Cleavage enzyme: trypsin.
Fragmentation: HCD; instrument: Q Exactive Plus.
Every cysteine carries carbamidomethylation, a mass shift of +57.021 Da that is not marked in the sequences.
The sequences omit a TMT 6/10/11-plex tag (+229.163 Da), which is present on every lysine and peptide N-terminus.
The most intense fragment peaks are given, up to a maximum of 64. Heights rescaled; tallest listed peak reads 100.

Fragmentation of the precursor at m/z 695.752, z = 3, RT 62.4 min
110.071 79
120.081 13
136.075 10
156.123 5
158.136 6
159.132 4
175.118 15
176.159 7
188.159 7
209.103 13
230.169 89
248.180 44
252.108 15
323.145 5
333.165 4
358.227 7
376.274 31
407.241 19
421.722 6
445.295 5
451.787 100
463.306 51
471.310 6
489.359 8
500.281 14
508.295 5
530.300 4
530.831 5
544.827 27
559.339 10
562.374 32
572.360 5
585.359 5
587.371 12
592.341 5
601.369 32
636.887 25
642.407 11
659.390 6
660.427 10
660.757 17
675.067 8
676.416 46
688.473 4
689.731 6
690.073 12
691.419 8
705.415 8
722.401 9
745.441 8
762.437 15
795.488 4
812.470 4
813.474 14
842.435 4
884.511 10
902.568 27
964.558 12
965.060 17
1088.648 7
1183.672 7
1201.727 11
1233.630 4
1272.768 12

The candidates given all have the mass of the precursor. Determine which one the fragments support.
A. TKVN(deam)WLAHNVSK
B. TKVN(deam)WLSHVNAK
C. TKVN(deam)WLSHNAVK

Candidate A: TKVN(deam)WLAHNVSK. Match counts for b and y ions: 20 for A, 12 for B and 12 for C.

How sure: 0.99
Marked peaks:
110.071 immonium H
209.103 AH internal
230.169 whole tag
252.108 HN internal
323.145 AHN internal
376.274 y1
407.241 y5++
445.295 y2-H2O
451.787 b4++
463.306 y2
544.827 b5++
562.374 y3
572.360 KVN(deam) internal
592.341 y8++
601.369 b6++
636.887 b7++
659.390 y4-NH3
676.416 y4
688.473 b2
690.073 precursor-NH3+++
705.415 b8++
762.437 b9++
813.474 y5
884.511 y6
902.568 b4
1088.648 b5
1183.672 y8
1201.727 b6
1272.768 b7